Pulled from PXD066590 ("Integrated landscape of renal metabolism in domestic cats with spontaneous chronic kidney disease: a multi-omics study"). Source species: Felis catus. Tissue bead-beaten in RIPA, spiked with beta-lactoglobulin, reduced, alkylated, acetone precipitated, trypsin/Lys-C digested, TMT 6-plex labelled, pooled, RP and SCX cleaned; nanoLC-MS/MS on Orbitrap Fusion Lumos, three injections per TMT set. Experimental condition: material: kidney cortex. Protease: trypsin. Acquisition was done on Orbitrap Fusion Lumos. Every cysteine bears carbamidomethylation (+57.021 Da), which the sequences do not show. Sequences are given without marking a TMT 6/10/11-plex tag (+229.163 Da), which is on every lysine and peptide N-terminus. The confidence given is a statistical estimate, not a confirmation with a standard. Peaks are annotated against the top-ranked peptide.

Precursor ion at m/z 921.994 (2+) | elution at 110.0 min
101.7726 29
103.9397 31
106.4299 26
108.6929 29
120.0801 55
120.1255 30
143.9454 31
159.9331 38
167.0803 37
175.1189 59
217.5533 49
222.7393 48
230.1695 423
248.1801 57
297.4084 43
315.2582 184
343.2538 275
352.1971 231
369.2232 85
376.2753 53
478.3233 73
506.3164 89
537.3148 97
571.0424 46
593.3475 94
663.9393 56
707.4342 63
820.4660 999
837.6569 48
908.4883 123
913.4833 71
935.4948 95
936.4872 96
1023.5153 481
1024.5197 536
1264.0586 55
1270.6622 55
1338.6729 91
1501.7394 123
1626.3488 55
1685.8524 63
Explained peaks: 175.1189 [y1] | 369.2232 [y3] | 537.3148 [y5] | 820.4660 [y8] | 935.4948 [y9] | 343.2538 [b1] | 506.3164 [b2] | 593.3475 [b3] | 908.4883 [b6] | 1023.5153 [b7] | 352.1971 [y3-NH3] | 315.2582 [a1] | 478.3233 [a2] | 913.4833 [precursor-NH3 2+] | 230.1695 [cleaved tag] | 1024.5197 [b7 isotope]
Possible identities:
1. IYSLSDDPSVPAPPR 0.99
Modified residues: only the fixed ones
Chemical formula: C80[13C]4H132N19[15N]O26
Share of listed intensity explained: 75%
Backbone bonds with an ion: 8 of 14
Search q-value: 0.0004
Taxon: Felis catus
Order taken from the database: L4-D6, P8-V10, P11-A12